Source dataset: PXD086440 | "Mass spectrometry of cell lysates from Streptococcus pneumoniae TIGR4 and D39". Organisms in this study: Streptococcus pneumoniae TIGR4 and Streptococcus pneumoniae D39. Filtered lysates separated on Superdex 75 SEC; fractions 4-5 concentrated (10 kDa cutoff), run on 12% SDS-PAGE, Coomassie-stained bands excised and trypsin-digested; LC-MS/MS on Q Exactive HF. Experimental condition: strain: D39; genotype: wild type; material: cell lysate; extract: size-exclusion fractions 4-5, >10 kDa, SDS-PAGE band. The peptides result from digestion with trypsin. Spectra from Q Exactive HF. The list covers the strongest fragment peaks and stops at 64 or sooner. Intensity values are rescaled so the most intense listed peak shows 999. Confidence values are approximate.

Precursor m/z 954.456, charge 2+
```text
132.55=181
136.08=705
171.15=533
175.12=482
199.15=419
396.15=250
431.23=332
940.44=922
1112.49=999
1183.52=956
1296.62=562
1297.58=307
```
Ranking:
1. VVYSYLAGDGSYTLEDR - 90%
Modified residues: none | Chemical formula: C85H126N20O30 | Bond coverage: 6 of 16 | Species: Streptococcus pneumoniae | Neutral mass: 1906.897 Da
Fragment assignments:
1112.49	y10
1183.52	y11
940.44	y8
136.08	immonium Y
1296.62	y12
171.15	a2
175.12	y1
199.15	b2
431.23	b4-H2O